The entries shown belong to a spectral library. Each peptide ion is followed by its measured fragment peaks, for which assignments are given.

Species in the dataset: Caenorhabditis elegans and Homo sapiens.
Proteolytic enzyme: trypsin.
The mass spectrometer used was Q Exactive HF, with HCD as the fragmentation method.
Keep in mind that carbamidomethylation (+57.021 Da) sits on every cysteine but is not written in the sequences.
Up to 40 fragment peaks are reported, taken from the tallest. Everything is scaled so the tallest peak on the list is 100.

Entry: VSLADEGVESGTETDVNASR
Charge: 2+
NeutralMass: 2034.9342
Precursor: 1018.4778
ms2:
  147.113: 14
  175.119: 23  # y1
  187.071: 12  # int. AD
  187.108: 14  # b2
  201.124: 15  # int. SL
  245.078: 12  # int. DE
  262.151: 19  # y2
  282.180: 38  # b3-H2O
  300.155: 21  # int. LAD
  300.189: 15  # b3
  302.098: 18  # int. DEG
  331.198: 22
  333.187: 14  # y3
  339.205: 13
  369.177: 11
  387.188: 14  # int. SLAD
  447.230: 33  # y4
  472.205: 11
  498.222: 18
  516.231: 16  # y10-H2O++
  546.302: 38  # y5
  654.310: 10  # b7-H2O
  658.343: 37
  661.325: 11  # y6
  762.375: 18  # y7
  891.416: 17  # y8
  992.459: 14  # y9
  1049.489: 43  # y10
  1050.480: 21
  1136.514: 77  # y11
  1217.608: 24
  1218.636: 14
  1247.541: 15  # y12-H2O
  1265.552: 100  # y12
  1279.644: 24
  1364.602: 20  # y13
  1421.643: 62  # y14
  1550.681: 20  # y15
  1665.701: 25  # y16
  1736.750: 17  # y17
Confidence: almost certain

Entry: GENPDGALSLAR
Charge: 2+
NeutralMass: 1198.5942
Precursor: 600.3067
ms2:
  84.045: 27  # imm(E-H2O)
  84.081: 40
  86.097: 100  # imm(L/I)
  87.056: 42  # imm(N)
  101.072: 19
  102.055: 19  # imm(E)
  110.072: 37
  120.081: 61
  123.117: 18
  129.102: 51
  130.087: 31
  136.076: 38
  141.066: 18
  147.113: 50
  159.077: 39  # a2
  171.149: 31
  173.128: 23
  175.119: 43  # y1
  187.072: 56  # b2
  197.129: 19
  199.145: 17
  199.180: 23
  200.139: 29
  201.123: 27
  212.103: 24
  213.087: 17
  215.138: 16
  216.099: 16
  294.146: 20
  311.171: 22
  341.216: 16
  400.281: 94
  404.156: 15
  446.274: 25  # y4
  450.251: 39  # y9++
  490.246: 14
  559.356: 26  # y5
  687.416: 52  # y7
  802.447: 31  # y8
  899.498: 72  # y9
Confidence: almost certain

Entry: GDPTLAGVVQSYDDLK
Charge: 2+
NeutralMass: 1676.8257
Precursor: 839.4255
ms2:
  120.081: 74
  129.103: 56  # y1-H2O
  130.086: 33  # y1-NH3
  136.076: 100  # imm(Y)
  147.113: 61  # y1
  169.097: 22
  171.113: 54
  175.119: 72
  181.097: 77
  183.150: 23
  185.129: 22
  187.145: 29
  197.129: 36
  199.108: 66
  199.180: 42
  201.122: 29
  211.145: 20
  215.139: 45
  227.176: 55
  228.135: 31  # int. AGV
  242.151: 26  # int. LAG
  244.093: 41
  260.196: 30  # y2
  294.181: 44  # int. PTL-H2O
  312.190: 27  # int. PTL
  353.144: 38  # b4-H2O
  359.204: 30
  371.158: 19  # b4
  484.241: 33  # b5
  555.282: 30  # b6
  653.317: 21  # y5
  740.345: 45  # y6
  837.497: 27
  868.417: 22  # y7
  967.475: 40  # y8
  1110.535: 45
  1123.564: 74  # y10
  1175.589: 19
  1194.606: 72  # y11
  1338.657: 24
Confidence: almost certain

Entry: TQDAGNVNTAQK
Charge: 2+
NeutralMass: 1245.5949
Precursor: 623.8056
ms2:
  86.097: 17
  101.071: 19  # imm(Q)
  102.055: 16
  110.072: 57
  119.082: 81
  129.067: 11
  129.102: 43  # y1-H2O
  130.086: 18  # y1-NH3
  131.082: 40
  147.077: 11
  147.113: 41  # y1
  155.094: 12
  158.092: 15
  159.077: 36
  173.093: 10
  175.119: 100
  186.088: 12
  195.076: 36
  202.120: 10  # a2
  212.103: 14  # b2-H2O
  230.114: 64  # b2
  244.094: 15  # int. DAG
  252.145: 15
  257.162: 10  # y2-H2O
  258.146: 18  # y2-NH3
  275.171: 12  # y2
  295.151: 32
  328.114: 11  # b3-NH3
  345.140: 33  # b3
  346.209: 17  # y3
  394.222: 18
  447.257: 16  # y4
  449.288: 13
  561.297: 26  # y5
  605.280: 10
  606.377: 31
  660.375: 10  # y6
  831.434: 24  # y8
  902.475: 19  # y9
  1017.499: 44  # y10
Confidence: almost certain